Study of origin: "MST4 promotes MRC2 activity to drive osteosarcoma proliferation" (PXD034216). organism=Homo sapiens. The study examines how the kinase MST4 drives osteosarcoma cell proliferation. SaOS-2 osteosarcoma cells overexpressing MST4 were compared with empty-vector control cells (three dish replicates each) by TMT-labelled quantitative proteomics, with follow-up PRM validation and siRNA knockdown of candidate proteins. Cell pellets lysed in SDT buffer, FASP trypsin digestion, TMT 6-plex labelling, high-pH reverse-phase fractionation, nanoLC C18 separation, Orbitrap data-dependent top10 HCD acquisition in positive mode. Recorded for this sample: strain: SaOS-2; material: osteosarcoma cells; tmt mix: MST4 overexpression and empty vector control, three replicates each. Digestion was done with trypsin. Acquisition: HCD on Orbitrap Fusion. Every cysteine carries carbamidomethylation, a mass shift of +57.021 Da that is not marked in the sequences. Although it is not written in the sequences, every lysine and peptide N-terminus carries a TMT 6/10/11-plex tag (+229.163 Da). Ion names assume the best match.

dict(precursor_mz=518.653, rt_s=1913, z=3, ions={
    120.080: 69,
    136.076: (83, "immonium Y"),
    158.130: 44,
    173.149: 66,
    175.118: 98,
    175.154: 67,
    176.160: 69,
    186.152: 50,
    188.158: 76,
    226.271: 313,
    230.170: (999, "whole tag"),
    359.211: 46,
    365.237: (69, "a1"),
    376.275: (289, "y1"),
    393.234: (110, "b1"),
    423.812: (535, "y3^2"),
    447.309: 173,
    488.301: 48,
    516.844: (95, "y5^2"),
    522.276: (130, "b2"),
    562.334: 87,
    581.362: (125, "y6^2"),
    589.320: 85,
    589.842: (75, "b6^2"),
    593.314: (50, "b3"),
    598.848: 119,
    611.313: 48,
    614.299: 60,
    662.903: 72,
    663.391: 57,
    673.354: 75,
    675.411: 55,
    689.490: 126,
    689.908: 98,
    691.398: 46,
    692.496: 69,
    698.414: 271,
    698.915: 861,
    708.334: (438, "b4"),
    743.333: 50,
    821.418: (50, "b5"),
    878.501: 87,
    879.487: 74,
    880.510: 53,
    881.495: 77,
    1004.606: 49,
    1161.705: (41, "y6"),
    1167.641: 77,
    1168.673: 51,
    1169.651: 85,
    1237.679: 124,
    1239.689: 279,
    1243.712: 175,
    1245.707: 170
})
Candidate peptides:
1) YEADLKK [very strong, 99%]
Calculated mass: 1552.9433 Da
Matched intensity: 40%
Bond coverage: 6 of 6
Protein match: CCR4-NOT transcription complex subunit 3 (CNOT3, O75175)
Species: Homo sapiens
Precursor neutral mass: 1552.937 Da
Residues the ladder does not order: none